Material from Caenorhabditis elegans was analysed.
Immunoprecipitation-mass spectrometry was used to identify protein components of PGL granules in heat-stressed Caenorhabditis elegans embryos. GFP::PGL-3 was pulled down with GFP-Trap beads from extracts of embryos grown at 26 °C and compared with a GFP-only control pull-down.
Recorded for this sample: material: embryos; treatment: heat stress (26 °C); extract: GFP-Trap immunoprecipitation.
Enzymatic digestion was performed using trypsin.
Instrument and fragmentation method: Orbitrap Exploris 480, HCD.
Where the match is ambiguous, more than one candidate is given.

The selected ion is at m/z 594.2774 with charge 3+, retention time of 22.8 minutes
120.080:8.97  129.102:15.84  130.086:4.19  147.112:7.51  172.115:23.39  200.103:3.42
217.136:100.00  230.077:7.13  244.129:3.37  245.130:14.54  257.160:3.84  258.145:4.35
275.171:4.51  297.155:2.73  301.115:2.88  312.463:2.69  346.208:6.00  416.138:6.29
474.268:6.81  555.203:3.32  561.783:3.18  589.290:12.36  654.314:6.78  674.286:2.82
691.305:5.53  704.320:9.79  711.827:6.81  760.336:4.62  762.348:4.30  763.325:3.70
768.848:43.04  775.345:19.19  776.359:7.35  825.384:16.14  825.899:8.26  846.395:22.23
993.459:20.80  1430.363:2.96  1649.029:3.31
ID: MINDADKFAADDQAQK, 99%
Molecular formula: C74H117N21O28S
Calculated mass: 1779.8098 Da
Bond coverage: 12 of 15
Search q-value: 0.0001
Protein: Endoplasmic reticulum chaperone BiP homolog (hsp-4, P20163)
Organism: Caenorhabditis elegans
Stretches of unproven order: A5-K7
Annotation: 120.080 imm(F) | 129.102 y1-H2O | 130.086 y1-NH3 | 147.112 y1 | 200.103 int(QA) | 217.136 a2 | 230.077 int(ND) | 244.129 int(DK) | 245.130 b2 | 257.160 y2-H2O | 258.145 y2-NH3 | 275.171 y2 | 301.115 int(NDA) | 346.208 y3 | 416.138 int(NDAD) | 474.268 y4 | 589.290 y5 | 654.314 y12²⁺ | 704.320 y6 | 711.827 y13²⁺ | 760.336 y14-NH3²⁺ | 768.848 y14²⁺ | 825.384 y15²⁺ | 846.395 y8 | 993.459 y9